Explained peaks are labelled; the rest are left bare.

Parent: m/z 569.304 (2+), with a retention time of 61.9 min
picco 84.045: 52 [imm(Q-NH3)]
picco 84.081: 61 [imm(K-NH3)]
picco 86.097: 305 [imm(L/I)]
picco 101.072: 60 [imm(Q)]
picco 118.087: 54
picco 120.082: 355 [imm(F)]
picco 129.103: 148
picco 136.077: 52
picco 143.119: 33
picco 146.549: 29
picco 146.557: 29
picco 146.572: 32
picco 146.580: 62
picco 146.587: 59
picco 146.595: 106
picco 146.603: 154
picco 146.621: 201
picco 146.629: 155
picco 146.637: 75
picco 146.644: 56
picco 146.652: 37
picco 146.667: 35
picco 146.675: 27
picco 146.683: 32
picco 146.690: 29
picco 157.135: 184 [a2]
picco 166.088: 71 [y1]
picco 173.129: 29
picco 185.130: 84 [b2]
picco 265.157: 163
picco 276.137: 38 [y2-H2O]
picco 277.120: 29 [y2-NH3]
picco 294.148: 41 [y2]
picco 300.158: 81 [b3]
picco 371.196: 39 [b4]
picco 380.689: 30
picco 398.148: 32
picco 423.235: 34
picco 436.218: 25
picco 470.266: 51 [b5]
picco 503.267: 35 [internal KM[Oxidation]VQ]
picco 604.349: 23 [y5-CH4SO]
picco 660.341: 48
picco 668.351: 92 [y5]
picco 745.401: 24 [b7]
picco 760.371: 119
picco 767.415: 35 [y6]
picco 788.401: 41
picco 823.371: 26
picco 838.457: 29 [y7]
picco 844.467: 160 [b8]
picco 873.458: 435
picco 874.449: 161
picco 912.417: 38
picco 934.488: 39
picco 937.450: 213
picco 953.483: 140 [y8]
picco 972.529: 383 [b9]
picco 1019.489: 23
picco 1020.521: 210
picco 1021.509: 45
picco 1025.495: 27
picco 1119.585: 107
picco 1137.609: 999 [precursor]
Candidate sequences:
- ALDAVKM[Oxidation]VQF - near certain, 99%
Formula: C51H84N12O15S | Calculated mass: 1136.5900 Da | Intensity explained: 51% | Bond coverage: 7 of 9 | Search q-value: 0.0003 | Taxon: Homo sapiens

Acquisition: This one is from Homo sapiens. Sample details: run type: fraction series; strain: SK-N-MC expressing HLA-A*02:01; material: cells; health: Ewing sarcoma; treatment: untreated; extract: HLA class I peptides (bb7.2 immunoprecipitation); fraction: 7. No enzymatic digestion preceded the measurement of these peptides. The mass spectrometer used for acquisition was Orbitrap Fusion.